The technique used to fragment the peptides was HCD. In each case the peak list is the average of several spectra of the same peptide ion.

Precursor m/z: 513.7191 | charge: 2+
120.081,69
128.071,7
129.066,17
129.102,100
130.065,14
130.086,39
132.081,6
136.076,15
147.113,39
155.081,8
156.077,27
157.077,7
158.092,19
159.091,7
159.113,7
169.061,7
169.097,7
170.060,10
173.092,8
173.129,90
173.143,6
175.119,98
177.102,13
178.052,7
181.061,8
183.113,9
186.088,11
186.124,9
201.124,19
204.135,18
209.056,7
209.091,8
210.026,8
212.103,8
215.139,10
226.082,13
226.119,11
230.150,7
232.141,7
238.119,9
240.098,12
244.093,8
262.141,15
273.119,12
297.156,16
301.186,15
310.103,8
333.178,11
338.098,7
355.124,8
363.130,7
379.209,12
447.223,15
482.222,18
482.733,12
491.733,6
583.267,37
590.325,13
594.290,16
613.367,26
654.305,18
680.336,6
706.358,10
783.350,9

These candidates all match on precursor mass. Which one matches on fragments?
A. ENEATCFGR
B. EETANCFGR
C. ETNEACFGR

A. Compare the matched b and y ions: 8 for A, 4 for B and 4 for C.

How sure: high
Annotated peaks: 175.119 y1, 232.141 y2, 379.209 y3, 482.222 y4, 583.267 y5, 654.305 y6, 783.350 y7, 244.093 b2, 158.092 y1-NH3, 226.082 b2-H2O, 355.124 b3-H2O, 120.081 immonium F